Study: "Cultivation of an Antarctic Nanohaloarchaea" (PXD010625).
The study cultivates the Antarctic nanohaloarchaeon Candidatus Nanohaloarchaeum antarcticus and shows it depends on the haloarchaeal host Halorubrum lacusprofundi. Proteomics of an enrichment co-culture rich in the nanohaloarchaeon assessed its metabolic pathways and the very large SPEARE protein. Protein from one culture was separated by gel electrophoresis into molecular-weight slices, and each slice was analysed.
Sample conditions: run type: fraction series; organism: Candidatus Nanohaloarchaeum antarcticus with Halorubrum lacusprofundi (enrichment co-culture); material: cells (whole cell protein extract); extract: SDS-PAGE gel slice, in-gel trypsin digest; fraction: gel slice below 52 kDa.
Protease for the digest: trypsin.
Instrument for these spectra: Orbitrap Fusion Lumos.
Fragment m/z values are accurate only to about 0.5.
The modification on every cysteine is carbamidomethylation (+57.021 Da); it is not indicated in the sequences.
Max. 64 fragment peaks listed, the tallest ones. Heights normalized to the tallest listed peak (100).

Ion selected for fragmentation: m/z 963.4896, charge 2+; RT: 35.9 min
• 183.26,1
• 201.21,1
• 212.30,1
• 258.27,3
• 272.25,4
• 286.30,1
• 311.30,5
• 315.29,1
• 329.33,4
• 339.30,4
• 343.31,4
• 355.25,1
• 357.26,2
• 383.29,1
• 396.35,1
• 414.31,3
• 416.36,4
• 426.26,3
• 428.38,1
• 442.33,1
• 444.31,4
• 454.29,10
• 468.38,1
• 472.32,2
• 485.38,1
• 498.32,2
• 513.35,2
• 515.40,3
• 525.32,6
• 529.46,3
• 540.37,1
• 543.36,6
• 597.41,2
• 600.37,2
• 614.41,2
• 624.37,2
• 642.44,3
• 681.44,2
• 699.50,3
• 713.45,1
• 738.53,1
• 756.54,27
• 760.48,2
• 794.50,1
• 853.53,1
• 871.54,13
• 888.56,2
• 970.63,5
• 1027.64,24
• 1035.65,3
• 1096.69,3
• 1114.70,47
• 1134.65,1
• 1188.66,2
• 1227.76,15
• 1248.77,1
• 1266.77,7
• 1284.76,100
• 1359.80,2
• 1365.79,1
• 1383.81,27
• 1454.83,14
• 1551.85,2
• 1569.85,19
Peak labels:
272.25: y2+
329.33: y3+
416.36: y4+
529.46: y5+
756.54: y8+
871.54: y9+
970.63: y10+
1027.64: y11+
1114.70: y12+
1227.76: y13+
1284.76: y14+
1383.81: y15+
1454.83: y16+
1569.85: y17+
201.21: b2+
258.27: b3+
472.32: b5+
543.36: b6+
311.30: y3-H2O+
1096.69: y12-H2O+
339.30: b4-H2O+
454.29: b5-H2O+
525.32: b6-H2O+
624.37: b7-H2O+
681.44: b8-H2O+
794.50: b9-H2O+
444.31: a5+
515.40: a6+
Ranking: {"EAGVDAVGLSGVDGGLLSGPR": "90%"}
Modified residues: none; Formula: C81H136N24O30; Theoretical neutral mass: 1924.9854 Da; Share of listed intensity explained: 84%; Bond coverage: 16 of 20; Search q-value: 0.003; Precursor neutral mass: 1924.965 Da